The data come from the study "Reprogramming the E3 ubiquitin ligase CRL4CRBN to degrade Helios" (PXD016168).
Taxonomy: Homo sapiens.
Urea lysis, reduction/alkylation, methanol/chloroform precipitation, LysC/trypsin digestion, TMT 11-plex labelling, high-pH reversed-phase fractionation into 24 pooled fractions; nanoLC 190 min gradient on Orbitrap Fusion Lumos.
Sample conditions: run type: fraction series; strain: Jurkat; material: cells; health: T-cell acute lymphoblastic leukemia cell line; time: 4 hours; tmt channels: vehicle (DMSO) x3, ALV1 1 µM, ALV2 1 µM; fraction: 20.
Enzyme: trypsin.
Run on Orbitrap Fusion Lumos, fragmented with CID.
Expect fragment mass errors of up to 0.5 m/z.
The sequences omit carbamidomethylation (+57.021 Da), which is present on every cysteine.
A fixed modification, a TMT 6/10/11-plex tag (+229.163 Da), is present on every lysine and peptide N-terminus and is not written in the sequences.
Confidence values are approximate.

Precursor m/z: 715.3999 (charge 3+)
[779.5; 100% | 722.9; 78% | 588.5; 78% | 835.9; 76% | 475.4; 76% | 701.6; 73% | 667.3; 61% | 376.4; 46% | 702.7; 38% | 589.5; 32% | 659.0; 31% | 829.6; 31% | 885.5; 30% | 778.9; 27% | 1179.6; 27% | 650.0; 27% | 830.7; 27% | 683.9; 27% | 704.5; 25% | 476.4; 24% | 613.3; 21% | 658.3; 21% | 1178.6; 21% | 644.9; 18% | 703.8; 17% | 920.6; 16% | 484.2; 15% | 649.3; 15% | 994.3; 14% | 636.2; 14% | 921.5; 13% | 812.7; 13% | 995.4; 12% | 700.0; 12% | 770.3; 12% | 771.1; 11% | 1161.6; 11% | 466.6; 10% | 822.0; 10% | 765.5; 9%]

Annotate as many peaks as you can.
y1 +K = 376.4, y2 +V = 475.4, y3 +I = 588.5, y4 +L = 701.6, y5 +Q = 829.6, y6^2+ +H = 484.2, y9^2+ +NGS = 613.3, b6 = 920.6, b9 +NGS = 1178.6, b10^2+ +H = 658.3, b12^2+ +QL = 778.9, y5-NH3 = 812.7, b9-NH3 = 1161.6, b10-H2O^2+ = 649.3, y2 iso1 = 476.4, y3 iso1 = 589.5, y4 iso1 = 702.7

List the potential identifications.
TVEMTENGSHQLIVK, 99%